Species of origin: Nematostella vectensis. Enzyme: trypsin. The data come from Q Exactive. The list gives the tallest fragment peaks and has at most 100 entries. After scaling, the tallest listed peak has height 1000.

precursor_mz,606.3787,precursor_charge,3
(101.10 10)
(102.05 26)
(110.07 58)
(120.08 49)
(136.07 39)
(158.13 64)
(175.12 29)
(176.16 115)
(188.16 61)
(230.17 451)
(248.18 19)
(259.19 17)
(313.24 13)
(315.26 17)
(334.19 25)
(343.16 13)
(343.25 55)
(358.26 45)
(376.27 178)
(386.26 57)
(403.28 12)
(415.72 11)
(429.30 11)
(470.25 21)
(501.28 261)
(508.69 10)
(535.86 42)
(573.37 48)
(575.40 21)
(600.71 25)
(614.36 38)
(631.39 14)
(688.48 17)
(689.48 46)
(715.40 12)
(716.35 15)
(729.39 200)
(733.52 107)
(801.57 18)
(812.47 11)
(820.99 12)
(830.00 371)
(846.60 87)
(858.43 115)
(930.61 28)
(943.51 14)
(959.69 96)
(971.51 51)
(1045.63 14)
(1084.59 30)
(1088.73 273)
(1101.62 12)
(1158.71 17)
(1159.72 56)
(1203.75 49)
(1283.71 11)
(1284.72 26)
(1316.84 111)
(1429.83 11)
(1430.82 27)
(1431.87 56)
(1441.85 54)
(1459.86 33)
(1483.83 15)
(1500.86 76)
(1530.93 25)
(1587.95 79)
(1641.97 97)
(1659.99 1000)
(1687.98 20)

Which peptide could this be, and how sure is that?
[TMT6plex]-GVDIDEILK[TMT6plex]K[TMT6plex]
Confidence: very high

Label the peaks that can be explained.
376.27 y1
733.52 y2
846.60 y3
959.69 y4
1088.73 y5
1203.75 y6
1316.84 y7
1431.87 y8
1530.93 y9
386.26 b2
501.28 b3
614.36 b4
729.39 b5
858.43 b6
971.51 b7
1084.59 b8
1441.85 b9
535.86 y5-H2O++
259.19 a1
358.26 a2
943.51 a7
102.05 imm(E)
230.17 whole tag

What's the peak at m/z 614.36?
At m/z 614.36 the ion is b4, which denotes the first 4 residues (GVDI), charge 1+.

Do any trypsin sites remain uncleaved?
1 left uncut: after K9.